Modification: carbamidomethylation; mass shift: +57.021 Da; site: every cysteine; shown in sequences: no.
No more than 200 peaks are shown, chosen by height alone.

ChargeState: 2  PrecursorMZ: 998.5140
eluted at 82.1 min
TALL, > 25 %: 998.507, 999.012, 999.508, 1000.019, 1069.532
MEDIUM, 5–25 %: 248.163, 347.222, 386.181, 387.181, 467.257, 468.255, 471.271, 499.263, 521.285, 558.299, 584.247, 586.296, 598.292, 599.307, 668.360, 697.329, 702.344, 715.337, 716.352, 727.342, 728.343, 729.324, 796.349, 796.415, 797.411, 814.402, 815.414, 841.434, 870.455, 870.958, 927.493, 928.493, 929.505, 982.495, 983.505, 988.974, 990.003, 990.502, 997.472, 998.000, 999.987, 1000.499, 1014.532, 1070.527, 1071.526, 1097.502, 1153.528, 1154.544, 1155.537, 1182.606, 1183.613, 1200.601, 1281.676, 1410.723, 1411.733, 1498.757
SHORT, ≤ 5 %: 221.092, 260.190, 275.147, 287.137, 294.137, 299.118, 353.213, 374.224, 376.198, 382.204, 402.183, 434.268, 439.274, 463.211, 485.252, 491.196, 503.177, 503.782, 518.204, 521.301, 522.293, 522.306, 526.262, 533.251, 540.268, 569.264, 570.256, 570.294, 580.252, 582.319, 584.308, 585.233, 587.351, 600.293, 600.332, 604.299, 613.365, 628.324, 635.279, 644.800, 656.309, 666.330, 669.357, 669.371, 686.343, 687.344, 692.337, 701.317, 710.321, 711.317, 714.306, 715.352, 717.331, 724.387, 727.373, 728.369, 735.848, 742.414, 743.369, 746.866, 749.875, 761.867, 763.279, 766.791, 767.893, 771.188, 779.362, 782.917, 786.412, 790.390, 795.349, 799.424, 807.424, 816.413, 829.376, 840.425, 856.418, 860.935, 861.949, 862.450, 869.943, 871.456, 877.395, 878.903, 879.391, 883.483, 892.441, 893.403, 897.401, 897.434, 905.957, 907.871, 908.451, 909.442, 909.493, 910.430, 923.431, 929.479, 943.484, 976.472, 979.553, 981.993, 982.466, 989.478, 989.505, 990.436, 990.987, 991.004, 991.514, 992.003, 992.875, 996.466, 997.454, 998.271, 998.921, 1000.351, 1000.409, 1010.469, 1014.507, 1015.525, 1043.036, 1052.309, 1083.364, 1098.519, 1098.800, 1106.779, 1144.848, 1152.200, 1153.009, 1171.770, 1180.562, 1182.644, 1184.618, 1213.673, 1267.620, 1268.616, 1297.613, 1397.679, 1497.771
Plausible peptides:
1) WAQLSEVLSWQFSSVTK (95%)
Calculated mass: 1995.0102 Da | Error: +1.6 ppm | Share of listed intensity explained: 54% | Cleavages seen: 14 of 16 | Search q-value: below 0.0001 | Protein: Signal transducer and activator of transcription 1-alpha/beta (STAT1, P42224) | Location: 495-511
Fragment annotation: 248.163 [y2], 347.222 [y3], 386.181 [b3], 387.181 [b3 M+1], 434.268 [y4], 471.271 [a4], 499.263 [b4], 521.285 [y5], 522.293 [y5 M+1], 526.262 [y9-H2O^2+], 558.299 [a5], 569.264 [b5-NH3], 586.296 [b5], 668.360 [y6], 669.357 [y6 M+1], 687.344 [a6], 697.329 [b6-H2O], 715.337 [b6], 786.412 [a7], 796.415 [y7], 797.411 [y7 M+1], 814.402 [b7], 860.935 [y15-H2O^2+], 869.943 [y15^2+], 909.493 [b8-H2O], 927.493 [b8], 928.493 [b8 M+1], 929.505 [b8 M+2], 982.495 [y8], 983.505 [y8 M+1], 989.505 [p-H2O^2+], 990.003 [p-NH3^2+], 990.502 [p-NH3^2+ M+1], 991.004 [p-NH3^2+ M+2], 991.514 [p-NH3^2+ M+3], 998.507 [p^2+], 999.012 [p^2+ M+1], 999.508 [p^2+ M+2], 1000.019 [p^2+ M+3], 1014.532 [b9], 1069.532 [y9], 1070.527 [y9 M+1], 1071.526 [y9 M+2], 1182.606 [y10], 1183.613 [y10 M+1], 1184.618 [y10 M+2], 1200.601 [b10], 1281.676 [y11], 1410.723 [y12], 1411.733 [y12 M+1], 1497.771 [y13]

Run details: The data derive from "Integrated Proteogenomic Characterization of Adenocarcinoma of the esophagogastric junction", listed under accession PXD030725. Origin (species): Homo sapiens. Sample details: material: esophagogastric junction tissue. The digest was prepared with trypsin. Instrument = autoflex.